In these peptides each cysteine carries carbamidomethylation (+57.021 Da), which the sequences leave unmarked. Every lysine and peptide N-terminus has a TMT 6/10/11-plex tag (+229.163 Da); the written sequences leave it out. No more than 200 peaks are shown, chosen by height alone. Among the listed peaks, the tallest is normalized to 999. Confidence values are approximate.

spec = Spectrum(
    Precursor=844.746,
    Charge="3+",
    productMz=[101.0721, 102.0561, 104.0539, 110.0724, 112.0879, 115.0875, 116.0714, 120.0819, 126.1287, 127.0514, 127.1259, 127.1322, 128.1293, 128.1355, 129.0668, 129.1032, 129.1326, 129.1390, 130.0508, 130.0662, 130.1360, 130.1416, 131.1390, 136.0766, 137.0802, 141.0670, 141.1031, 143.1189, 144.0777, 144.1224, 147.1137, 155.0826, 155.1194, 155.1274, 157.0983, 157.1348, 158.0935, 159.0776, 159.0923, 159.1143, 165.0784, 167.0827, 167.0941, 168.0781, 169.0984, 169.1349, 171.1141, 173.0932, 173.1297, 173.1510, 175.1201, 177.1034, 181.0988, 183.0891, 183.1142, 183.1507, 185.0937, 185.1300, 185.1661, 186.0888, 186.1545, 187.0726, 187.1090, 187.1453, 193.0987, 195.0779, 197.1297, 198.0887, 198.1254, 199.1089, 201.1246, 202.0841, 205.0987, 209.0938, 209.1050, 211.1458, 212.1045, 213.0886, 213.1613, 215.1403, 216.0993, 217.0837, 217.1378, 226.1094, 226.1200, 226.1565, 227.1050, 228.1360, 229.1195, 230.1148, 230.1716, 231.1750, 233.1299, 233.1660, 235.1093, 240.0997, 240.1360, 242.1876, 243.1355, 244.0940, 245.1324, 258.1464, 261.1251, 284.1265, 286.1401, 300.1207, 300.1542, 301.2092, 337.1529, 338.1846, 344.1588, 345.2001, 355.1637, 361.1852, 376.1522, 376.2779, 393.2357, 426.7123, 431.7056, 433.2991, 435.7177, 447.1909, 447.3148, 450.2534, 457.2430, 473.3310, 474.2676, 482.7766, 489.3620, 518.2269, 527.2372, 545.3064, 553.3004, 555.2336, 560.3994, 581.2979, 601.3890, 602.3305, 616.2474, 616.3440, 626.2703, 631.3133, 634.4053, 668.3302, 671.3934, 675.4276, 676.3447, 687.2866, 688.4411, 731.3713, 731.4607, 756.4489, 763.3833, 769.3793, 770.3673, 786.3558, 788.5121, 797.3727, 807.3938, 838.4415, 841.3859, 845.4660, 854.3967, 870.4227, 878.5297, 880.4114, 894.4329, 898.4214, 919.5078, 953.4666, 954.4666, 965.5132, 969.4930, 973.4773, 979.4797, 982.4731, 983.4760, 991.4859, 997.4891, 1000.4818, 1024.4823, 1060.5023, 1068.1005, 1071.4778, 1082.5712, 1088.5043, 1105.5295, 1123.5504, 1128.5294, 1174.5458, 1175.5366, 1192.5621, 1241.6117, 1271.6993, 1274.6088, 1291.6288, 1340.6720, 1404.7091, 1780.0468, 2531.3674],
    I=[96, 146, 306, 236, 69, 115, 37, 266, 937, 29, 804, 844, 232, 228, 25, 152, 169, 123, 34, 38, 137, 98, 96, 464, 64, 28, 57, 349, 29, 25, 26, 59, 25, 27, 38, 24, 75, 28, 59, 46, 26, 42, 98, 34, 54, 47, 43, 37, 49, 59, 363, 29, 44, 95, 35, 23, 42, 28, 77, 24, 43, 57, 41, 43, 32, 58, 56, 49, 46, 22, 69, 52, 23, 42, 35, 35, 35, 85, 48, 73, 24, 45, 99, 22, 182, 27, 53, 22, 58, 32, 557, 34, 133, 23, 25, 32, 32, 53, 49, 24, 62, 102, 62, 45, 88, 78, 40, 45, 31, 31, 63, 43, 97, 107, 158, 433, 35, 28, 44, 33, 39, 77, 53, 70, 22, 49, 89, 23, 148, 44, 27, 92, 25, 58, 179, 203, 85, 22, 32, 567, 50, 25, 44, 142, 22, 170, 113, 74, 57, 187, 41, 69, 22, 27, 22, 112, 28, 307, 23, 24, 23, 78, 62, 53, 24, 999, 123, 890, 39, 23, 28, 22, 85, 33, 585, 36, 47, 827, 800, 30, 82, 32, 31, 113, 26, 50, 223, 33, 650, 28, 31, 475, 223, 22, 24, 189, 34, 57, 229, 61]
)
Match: YGMSETVMLVSNPYDAALGER (0.99)
Elemental formula: C107[13C]4H175N26[15N]O36S2; Precursor neutral mass: 2531.216 Da
Fragment annotation:
880.4114	b6-H2O
126.1287	tag reporter
898.4214	b6
127.1322	tag reporter
991.4859	y9
127.1259	tag reporter
997.4891	b7
1128.5294	b8
979.4797	b7-H2O
616.3440	y6
230.1716	tag ion
1192.5621	y11
136.0766	immonium Y
175.1201	y1
143.1189	internal LG-CO
797.3727	b5
104.0539	immonium M
128.1293	tag reporter
128.1355	tag reporter
1241.6117	b9
1105.5295	y10
581.2979	b3
1291.6288	y12
731.3713	y7
129.1326	tag reporter
376.1522	internal PYD
102.0561	immonium E
668.3302	b4
130.1360	tag reporter
233.1299	internal PY-CO
129.1390	tag reporter
894.4329	y8
361.1852	y3
217.1378	internal ML-CO
130.1416	tag reporter
131.1390	tag reporter
545.3064	y5
474.2676	y4
969.4930	a7
447.1909	internal PYDA
185.1661	internal LV-CO
158.0935	y1-NH3
450.2534	b2
201.1246	internal TV
112.0879	immonium R-NH3
137.0802	immonium Y iso1
344.1588	y3-NH3
245.1324	internal ML
261.1251	internal PY
187.0726	internal DA
1404.7091	y13
169.0984	internal VS-H2O
870.4227	a6
202.0841	internal SN
1088.5043	y10-NH3
173.1297	internal TV-CO
213.1613	internal LV
159.1143	internal VS-CO
217.0837	internal SE
518.2269	internal PYDAA
171.1141	internal LG
187.1090	internal VS
300.1542	internal LGE
212.1045	internal NP
183.1142	internal TV-H2O
393.2357	b1
1340.6720	b10
231.1750	tag ion iso1
973.4773	y9-H2O
1175.5366	y11-NH3
185.1300	internal AL
159.0776	internal DA-CO
1174.5458	y11-H2O
769.3793	a5
144.1224	internal LG-CO iso1
553.3004	a3
631.3133	internal PYDAAL
1274.6088	y12-NH3
157.1348	internal AL-CO
457.2430	y4-NH3

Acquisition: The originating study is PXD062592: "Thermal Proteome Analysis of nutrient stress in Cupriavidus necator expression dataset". Taxon: Cupriavidus necator H16. The sample: strain: H16; material: cells. Enzyme used for proteolysis: trypsin. Instrument: Q Exactive. Peaks come from MaxQuant's processed lists, in which most multiply charged fragments are given as 1+.